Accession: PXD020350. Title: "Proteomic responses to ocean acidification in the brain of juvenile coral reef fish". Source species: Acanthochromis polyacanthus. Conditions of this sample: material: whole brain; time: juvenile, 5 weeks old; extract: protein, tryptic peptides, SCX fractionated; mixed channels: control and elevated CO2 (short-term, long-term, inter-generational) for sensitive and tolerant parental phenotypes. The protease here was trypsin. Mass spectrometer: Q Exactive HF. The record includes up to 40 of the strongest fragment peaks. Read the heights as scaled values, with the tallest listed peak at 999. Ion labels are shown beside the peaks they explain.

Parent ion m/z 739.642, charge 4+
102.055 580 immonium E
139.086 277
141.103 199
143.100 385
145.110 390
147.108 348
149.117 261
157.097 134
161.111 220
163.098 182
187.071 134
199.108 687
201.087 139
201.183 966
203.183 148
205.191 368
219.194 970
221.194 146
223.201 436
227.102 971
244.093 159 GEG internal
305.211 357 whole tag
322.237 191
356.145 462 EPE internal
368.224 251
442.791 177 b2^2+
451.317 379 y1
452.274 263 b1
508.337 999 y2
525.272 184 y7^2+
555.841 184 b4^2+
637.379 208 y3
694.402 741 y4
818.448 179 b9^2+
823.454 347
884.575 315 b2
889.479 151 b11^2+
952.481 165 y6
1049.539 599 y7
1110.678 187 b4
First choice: [iTRAQ8plex]-FK[iTRAQ8plex]PEPANNEAAEPEEGEGK[iTRAQ8plex]
Assignment confidence: secure
Runners-up: none close
Chemical formula: C108[13C]21H203N32[15N]3O43; Backbone bonds with an ion: 11 of 18; Source protein: Splicing factor proline/glutamine-rich (A0A3Q1FTV8); Location: 247-265; Observed mass: 2954.539 Da; Order not fixed by the main ion series: P3-E4, P5-E9